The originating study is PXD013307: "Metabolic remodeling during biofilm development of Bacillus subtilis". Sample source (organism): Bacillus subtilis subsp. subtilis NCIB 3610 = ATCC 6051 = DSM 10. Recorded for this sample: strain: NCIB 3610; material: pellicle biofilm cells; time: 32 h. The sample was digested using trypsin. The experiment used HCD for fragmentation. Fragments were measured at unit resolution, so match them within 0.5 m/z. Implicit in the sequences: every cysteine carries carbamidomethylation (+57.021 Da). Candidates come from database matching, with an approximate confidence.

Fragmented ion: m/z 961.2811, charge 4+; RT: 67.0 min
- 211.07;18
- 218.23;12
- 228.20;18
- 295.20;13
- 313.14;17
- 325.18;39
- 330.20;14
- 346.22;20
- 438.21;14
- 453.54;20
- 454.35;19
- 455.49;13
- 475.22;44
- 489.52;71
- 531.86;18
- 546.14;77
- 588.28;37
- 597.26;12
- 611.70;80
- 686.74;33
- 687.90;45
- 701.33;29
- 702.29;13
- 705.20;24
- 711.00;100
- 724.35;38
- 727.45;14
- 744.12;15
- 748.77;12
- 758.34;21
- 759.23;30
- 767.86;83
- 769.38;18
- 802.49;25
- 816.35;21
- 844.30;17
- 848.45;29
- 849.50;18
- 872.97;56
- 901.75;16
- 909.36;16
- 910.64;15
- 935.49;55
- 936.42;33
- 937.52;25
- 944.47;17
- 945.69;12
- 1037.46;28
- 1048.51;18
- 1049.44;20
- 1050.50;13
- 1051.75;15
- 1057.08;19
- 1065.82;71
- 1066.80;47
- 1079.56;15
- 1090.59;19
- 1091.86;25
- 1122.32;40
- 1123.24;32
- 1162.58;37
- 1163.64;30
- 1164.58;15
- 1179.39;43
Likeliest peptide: KLEELGVHAIMPGASPIGSGQGILNPLNLSFIIEQAK
P(correct): 0.99
Formula: C173H285N45O51S | Calculated mass: 3841.0812 Da | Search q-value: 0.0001 | Protein: Thiazole synthase (thiG, O31618) | Residues: 142-178
Identified fragments: 711.00 (b22^3), 767.86 (b15^2), 489.52 (b9^2), 1065.82 (b22^2), 872.97 (b17^2), 935.49 (y8), 475.22 (y4), 1122.32 (b23^2), 724.35 (b14^2), 1162.58 (y10), 588.28 (y5), 936.42 (y8 M+1), 1163.64 (y10 M+1), 701.33 (y6), 848.45 (y7), 1037.46 (b21^2), 816.35 (b16^2), 346.22 (y3), 1090.59 (b10), 769.38 (b7), 849.50 (y7 M+1), 1048.51 (y9), 944.47 (b19^2), 702.29 (y6 M+1), 218.23 (y2)